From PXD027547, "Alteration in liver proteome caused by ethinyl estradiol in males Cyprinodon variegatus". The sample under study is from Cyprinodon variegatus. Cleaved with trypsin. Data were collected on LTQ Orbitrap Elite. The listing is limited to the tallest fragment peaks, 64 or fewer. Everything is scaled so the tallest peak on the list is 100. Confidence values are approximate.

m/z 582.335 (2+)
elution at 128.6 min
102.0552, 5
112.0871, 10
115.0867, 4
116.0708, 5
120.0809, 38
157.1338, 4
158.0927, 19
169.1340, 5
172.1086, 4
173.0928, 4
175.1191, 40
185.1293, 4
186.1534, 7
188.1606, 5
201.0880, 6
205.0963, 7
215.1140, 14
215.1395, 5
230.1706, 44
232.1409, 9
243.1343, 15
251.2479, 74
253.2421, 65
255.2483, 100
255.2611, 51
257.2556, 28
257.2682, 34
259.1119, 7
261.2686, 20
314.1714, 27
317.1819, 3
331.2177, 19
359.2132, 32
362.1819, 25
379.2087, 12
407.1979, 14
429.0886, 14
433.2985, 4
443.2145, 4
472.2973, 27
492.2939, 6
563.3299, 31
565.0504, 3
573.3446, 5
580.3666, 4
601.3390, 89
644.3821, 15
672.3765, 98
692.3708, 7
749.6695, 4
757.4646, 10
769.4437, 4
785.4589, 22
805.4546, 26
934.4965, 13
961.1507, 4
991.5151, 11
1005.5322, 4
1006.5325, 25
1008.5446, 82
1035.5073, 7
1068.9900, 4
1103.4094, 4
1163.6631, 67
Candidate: [TMT6plex]-ELEAIFGR - almost certain
Explained intensity: 51%
Backbone bonds with an ion: 7 of 7
Protein: Dual specificity mitogen-activated protein kinase kinase 2 (A0A3Q2D8C9)
Organism: Cyprinodon variegatus
Measured neutral mass: 1162.655 Da
Labelled peaks: y1+ +R 175.1191 | y2+ +G 232.1409 | y3+ +F 379.2087 | y4+ +I 492.2939 | y5+ +A 563.3299 | y6+ +E 692.3708 | y7+ +L 805.4546 | b1+ +[TMT6plex]-E 359.2132 | b2+ +L 472.2973 | b3+ +E 601.3390 | b4+ +A 672.3765 | b5+ +I 785.4589 | y1-NH3+ 158.0927 | y2-NH3+ 215.1140 | y3-NH3+ 362.1819 | a1+ 331.2177 | a3+ 573.3446 | a4+ 644.3821 | a5+ 757.4646 | precursor+ 1163.6631 | int LEA 314.1714 | Imm-E 102.0552 | Imm-R-NH3 112.0871 | Imm-F 120.0809 | tag ion 230.1706